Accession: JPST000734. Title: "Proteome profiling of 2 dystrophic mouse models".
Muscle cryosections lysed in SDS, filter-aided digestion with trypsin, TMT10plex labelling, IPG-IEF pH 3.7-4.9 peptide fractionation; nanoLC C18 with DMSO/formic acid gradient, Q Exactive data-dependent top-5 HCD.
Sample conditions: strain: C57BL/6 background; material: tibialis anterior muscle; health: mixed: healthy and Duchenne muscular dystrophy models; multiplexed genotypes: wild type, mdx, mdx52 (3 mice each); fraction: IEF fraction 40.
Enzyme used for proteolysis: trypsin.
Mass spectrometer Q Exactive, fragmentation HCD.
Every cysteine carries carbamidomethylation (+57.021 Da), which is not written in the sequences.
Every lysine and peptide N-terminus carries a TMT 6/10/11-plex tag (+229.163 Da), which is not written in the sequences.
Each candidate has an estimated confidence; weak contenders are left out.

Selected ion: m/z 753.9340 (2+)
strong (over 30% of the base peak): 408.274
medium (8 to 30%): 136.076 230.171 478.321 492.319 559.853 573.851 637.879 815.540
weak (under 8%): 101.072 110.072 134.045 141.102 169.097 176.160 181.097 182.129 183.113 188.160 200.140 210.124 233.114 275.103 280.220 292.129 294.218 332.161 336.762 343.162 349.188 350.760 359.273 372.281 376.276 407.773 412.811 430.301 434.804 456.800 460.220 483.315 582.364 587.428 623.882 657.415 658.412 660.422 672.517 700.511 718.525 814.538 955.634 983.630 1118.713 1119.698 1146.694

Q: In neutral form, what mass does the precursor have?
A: Computed: 1505.853 Da. Method: (m/z − 1.00728) × 2.

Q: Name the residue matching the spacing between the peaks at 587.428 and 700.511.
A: The separation is 113.083, consistent with leucine or isoleucine (L/I) at residue mass 113.084.

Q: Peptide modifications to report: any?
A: No, none.

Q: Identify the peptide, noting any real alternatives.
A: KLDPAYQVD
Assignment confidence: 0.99
Close rivals: none

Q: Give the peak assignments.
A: immonium Q at 101.072, y1 at 134.045, immonium Y at 136.076, cleaved tag at 230.171, y2 at 233.114, internal PAY at 332.161, y3-H2O at 343.162, b4++ at 456.800, internal PAYQ at 460.220, b5-H2O++ at 483.315, b5++ at 492.319, b6++ at 573.851, b1 at 587.428, b7++ at 637.879, a2 at 672.517, b2 at 700.511, b3 at 815.540, a5 at 955.634, b5 at 983.630, b6 at 1146.694

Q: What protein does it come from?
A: Myosin-binding protein C, fast-type (Mybpc2, Q5XKE0), residues 256 to 264.